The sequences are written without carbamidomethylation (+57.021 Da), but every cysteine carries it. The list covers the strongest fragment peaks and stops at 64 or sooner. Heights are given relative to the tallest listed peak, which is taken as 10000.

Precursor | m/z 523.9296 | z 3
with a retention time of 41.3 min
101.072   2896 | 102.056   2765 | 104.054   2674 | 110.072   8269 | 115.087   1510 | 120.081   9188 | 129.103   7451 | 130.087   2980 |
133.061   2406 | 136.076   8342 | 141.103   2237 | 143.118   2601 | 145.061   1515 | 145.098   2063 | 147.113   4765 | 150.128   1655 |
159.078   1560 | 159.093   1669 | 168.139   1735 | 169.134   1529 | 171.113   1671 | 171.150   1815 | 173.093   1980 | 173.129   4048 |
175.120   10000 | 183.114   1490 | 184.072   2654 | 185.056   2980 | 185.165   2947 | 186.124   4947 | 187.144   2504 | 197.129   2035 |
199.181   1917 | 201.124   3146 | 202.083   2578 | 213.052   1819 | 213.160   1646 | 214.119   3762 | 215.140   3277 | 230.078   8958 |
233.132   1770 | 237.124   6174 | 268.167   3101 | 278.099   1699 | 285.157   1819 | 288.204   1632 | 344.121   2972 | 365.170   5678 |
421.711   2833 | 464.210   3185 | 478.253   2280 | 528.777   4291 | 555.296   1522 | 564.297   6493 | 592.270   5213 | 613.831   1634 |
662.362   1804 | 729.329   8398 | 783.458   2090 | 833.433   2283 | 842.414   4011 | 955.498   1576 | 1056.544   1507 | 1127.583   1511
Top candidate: NDNVATLLHQSSDR
Assignment confidence: 99%
Alternatives: -
Modified residues: none
Formula: C63H104N22O25
Calculated mass: 1568.7543 Da
Error: +8.1 ppm
Bonds covered: 10 of 13
Source protein: Myosin-10 (MYH10, P35580)
Taxon: Homo sapiens
Neutral mass: 1568.767 Da
Peptide ends: one end was not made by the enzyme
Residues the ladder does not order: N1-D2, S11-D13
Fragment annotation: {"175.120": "y1+", "464.210": "y4+", "592.270": "y5+", "729.329": "y6+", "365.170": "y6++", "842.414": "y7+", "421.711": "y7++", "955.498": "y8+", "478.253": "y8++", "1056.544": "y9+", "528.777": "y9++", "1127.583": "y10+", "564.297": "y10++", "613.831": "y11++", "230.078": "b2+", "344.121": "b3+", "555.296": "y10-H2O++", "213.052": "b2-NH3+", "202.083": "a2+", "143.118": "internal VA-CO", "145.098": "internal AT-CO", "171.113": "internal VA", "173.093": "internal AT", "186.124": "internal NV-CO", "187.144": "internal TL-CO", "197.129": "internal TL-H2O", "214.119": "internal NV", "215.140": "internal TL", "285.157": "internal NVA", "101.072": "imm(Q)", "110.072": "imm(H)"}

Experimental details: This one is from Homo sapiens. Sample details: strain: SK-MEL-103; material: cells; treatment: bait: FLAG-S-NRAS Q61R; extract: tandem affinity purification (anti-FLAG then S-protein). Cleaved with trypsin. Data were collected with HCD fragmentation on Q Exactive.